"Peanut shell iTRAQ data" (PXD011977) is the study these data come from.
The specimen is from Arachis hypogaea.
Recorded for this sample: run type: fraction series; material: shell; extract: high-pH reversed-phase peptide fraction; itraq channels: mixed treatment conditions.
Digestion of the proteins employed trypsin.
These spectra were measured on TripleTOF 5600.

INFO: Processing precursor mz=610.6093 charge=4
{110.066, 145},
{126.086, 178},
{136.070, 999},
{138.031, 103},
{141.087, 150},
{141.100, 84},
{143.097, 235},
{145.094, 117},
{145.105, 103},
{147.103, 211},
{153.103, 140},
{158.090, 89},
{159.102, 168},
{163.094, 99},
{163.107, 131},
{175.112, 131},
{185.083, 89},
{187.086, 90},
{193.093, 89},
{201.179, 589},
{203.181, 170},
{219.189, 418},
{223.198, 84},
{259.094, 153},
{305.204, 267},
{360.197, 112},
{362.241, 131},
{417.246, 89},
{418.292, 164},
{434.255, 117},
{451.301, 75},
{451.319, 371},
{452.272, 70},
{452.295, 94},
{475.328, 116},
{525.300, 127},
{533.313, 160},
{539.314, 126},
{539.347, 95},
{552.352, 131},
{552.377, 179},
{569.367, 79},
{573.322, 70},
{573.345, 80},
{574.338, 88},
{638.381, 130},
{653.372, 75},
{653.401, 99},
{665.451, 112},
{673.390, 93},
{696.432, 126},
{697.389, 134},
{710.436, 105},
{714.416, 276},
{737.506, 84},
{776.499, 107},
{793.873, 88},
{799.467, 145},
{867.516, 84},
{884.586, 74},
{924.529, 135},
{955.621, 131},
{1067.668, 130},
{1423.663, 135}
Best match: [iTRAQ8plex]-K[iTRAQ8plex]FAIC[Carbamidomethyl]LSSGTIN[Deamidated]SK[iTRAQ8plex]
Match confidence: about even, 55%
Measured neutral mass: 2438.408 Da
Labelled peaks: 451.319 -> y1; 924.529 -> y6; 955.621 -> b3; 434.255 -> y5 2+; 867.516 -> y5; 737.506 -> b1; 653.372 -> y3; 884.586 -> b2